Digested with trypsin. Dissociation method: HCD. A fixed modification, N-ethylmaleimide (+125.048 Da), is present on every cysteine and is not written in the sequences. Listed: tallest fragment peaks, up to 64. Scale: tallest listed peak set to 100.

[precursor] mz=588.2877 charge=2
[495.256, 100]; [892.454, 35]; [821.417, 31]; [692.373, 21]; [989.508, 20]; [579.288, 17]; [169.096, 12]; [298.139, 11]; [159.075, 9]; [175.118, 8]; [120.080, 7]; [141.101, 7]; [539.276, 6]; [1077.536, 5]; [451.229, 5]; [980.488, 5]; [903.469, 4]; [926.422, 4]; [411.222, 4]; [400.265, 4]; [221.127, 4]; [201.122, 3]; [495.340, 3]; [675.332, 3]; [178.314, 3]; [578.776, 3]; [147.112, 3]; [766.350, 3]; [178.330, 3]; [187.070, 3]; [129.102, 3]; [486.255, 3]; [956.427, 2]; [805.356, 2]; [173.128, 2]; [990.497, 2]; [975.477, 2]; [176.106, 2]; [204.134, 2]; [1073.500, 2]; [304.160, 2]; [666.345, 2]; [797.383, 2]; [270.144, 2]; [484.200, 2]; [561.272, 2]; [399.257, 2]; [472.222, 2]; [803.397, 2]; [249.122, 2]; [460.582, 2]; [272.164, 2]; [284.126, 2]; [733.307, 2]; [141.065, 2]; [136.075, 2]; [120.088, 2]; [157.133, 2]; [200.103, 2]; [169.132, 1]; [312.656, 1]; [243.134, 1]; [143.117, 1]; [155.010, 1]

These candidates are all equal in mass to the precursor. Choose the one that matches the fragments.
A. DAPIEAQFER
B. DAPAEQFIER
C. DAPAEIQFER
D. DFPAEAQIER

DAPAEIQFER, choice C.

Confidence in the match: 99%
What each peak is:
120.080	F immonium
141.101	int. AP-28
159.075	a(2)
169.096	int. AP
175.118	y(1)
187.070	b(2)
243.134	int. EI
284.126	b(3)
298.139	int. PAE
304.160	y(2)
411.222	int. PAEI
451.229	y(3)
484.200	b(5)
486.255	y(8)-18^2
495.256	y(8)^2
561.272	y(4)-18
579.288	y(4)
692.373	y(5)
803.397	y(6)-18
821.417	y(6)
892.454	y(7)
989.508	y(8)